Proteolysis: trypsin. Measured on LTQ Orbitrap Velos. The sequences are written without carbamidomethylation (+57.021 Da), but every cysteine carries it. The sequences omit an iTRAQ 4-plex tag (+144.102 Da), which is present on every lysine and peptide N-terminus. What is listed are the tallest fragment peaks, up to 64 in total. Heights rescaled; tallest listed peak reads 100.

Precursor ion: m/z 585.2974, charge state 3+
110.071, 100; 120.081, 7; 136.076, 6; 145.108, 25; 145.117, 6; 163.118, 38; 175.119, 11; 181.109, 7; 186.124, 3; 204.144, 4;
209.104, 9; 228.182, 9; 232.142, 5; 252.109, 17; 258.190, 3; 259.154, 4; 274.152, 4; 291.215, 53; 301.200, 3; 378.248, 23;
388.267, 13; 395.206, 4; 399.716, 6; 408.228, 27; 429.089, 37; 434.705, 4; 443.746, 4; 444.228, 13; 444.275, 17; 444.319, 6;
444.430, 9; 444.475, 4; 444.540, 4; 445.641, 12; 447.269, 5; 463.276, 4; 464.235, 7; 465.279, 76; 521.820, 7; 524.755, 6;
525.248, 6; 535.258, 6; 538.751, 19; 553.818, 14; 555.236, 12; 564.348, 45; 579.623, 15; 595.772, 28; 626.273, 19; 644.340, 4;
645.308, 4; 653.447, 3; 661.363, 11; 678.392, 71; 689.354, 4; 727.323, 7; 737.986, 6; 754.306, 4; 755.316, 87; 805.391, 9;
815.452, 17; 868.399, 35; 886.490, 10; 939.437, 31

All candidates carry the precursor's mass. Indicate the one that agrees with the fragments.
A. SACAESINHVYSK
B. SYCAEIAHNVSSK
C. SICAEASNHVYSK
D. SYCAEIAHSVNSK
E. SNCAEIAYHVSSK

B fits best.

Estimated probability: 99%
Peaks accounted for:
* 110.071 = imm(H)
* 136.076 = imm(Y)
* 145.108 = intact tag
* 181.109 = internal AH-CO
* 204.144 = a1
* 209.104 = internal AH
* 232.142 = b1
* 252.109 = internal HN
* 291.215 = y1
* 378.248 = y2
* 395.206 = b2
* 399.716 = y6-NH3++
* 408.228 = y6++
* 443.746 = y7++
* 447.269 = y3-H2O
* 465.279 = y3
* 538.751 = b8++
* 555.236 = b3
* 564.348 = y4
* 579.623 = precursor-NH3+++
* 595.772 = b9++
* 626.273 = b4
* 645.308 = b10++
* 661.363 = y5-NH3
* 678.392 = y5
* 727.323 = a5
* 755.316 = b5
* 815.452 = y6
* 868.399 = b6
* 886.490 = y7
* 939.437 = b7